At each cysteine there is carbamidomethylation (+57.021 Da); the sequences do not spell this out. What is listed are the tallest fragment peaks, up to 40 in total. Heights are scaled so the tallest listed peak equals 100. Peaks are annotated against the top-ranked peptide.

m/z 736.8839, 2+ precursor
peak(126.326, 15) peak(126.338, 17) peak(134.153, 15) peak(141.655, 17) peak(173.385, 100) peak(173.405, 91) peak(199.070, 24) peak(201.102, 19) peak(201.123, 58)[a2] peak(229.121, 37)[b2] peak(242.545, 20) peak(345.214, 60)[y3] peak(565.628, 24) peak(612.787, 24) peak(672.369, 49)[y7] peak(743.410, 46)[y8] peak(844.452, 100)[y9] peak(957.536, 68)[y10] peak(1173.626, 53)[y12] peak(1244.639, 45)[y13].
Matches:
1) EVASELTAANAAPTK	99%
Formula: C62H105N17O24
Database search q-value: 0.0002
Observed mass: 1471.753 Da

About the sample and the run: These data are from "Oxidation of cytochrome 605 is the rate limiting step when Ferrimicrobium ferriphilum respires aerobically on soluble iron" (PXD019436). Source species: Ferrimicrobium acidiphilum DSM 19497. Sample conditions: run type: fraction series; strain: DSM 19497; material: cells; fraction: basic reverse phase fraction 04. The digestion used trypsin. Spectra were acquired by HCD fragmentation; the instrument was Orbitrap Fusion.